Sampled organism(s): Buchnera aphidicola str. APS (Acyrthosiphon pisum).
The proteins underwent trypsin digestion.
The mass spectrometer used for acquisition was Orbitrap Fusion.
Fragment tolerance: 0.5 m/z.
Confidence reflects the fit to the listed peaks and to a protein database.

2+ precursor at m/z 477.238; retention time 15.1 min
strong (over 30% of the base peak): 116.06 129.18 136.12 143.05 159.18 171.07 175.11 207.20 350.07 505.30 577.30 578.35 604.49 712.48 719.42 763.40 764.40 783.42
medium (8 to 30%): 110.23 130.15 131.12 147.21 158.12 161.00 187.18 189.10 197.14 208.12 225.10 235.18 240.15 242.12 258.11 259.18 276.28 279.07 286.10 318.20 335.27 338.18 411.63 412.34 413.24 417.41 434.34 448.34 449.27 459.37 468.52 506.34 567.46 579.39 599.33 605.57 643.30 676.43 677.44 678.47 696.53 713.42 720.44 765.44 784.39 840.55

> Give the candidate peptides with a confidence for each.
GLSEQTYR
Confidence: 99%
Runners-up: none

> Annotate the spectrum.
136.12 -> imm(Y), 143.05 -> a2, 158.12 -> y1-NH3, 171.07 -> b2, 175.11 -> y1, 240.15 -> b3-H2O, 258.11 -> b3, 338.18 -> y2, 468.52 -> prec-H2O++, 567.46 -> y4, 599.33 -> b6-NH3, 783.42 -> y6, 784.39 -> y6 M+1

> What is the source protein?
Sulfate adenylyltransferase subunit 1 (cysN, P57498), residues 137 to 144.